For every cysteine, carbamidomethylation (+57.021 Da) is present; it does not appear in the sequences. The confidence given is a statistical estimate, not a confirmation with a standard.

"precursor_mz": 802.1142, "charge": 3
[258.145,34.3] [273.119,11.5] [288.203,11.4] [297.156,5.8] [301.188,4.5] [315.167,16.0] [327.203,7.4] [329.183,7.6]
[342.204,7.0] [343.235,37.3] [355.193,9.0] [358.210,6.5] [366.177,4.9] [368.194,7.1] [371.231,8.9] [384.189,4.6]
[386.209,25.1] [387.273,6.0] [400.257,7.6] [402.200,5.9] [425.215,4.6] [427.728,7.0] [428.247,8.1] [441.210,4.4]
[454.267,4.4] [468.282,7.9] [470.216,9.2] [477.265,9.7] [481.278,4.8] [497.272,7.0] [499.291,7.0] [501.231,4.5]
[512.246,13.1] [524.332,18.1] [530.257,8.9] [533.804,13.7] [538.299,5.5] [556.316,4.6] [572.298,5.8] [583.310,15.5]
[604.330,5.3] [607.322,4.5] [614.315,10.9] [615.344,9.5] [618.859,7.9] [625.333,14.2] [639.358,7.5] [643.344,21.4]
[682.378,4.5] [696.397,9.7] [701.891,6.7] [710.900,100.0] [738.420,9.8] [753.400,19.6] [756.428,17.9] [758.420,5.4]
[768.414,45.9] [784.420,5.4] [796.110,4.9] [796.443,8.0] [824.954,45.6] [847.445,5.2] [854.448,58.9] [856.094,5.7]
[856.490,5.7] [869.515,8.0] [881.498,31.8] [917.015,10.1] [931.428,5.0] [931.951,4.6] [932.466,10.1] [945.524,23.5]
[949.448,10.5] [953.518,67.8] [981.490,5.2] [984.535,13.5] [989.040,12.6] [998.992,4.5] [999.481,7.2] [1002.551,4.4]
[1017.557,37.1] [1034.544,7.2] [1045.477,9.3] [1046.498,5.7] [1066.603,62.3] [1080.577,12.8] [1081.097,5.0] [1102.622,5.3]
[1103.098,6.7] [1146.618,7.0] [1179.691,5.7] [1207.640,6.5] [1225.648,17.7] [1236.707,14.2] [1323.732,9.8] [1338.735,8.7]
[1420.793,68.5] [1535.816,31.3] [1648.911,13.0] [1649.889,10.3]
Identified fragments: 258.145 b3, 273.119 internal GSGA, 288.203 y2, 297.156 internal VTN-H2O, 315.167 internal VTN, 329.183 internal SGAI, 342.204 internal IID, 343.235 a4, 368.194 y6-H2O++, 371.231 b4, 387.273 y3, 400.257 a5, 427.728 y7++, 428.247 b5, 468.282 internal PSGII, 477.265 y8++, 497.272 b6-H2O, 524.332 y4, 533.804 y9++, 572.298 b7, 615.344 a8, 618.859 y11++, 625.333 b8-H2O, 639.358 y5, 643.344 b8, 701.891 y13-H2O++, 710.900 y13++, 738.420 b9-H2O, 753.400 y6, 756.428 b9, 768.414 y14++, 796.110 precursor-H2O+++, 796.443 precursor-NH3+++, 824.954 y15++, 854.448 y7, 869.515 b10, 881.498 y16++, 917.015 y17++, 945.524 y18++, 953.518 y8, 984.535 b11, 989.040 y19++, 1017.557 y20++, 1066.603 y9, 1102.622 y22++, 1179.691 y10, 1207.640 b14-H2O, 1225.648 b14, 1236.707 y11, 1323.732 y12, 1338.735 b15, 1420.793 y13, 1535.816 y14, 1648.911 y15
Candidate peptides:
* ISGLGSGAIIDPSGIIVTNDHVIR, 99%
Elemental formula: C105H178N30O34
Explained intensity: 76%
Bond coverage: 21 of 23
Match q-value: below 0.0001
Source protein: Peptidase, S1C (Protease Do) subfamily (MXAN_4433, Q1D419)
Taxon: Myxococcus xanthus
Residues whose order the peaks leave open: I1-S2, I23-R24

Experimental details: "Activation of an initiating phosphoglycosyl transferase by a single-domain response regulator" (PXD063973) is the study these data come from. The analysed material came from Myxococcus xanthus DK 1622. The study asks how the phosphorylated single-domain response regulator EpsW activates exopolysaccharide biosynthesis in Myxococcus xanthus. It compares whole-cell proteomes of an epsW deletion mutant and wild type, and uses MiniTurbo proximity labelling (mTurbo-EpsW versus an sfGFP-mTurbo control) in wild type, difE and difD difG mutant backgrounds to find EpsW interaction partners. The sample: strain: DK1622 background; material: cells. The digesting enzyme was trypsin. Run on Orbitrap Exploris 480, fragmented with HCD.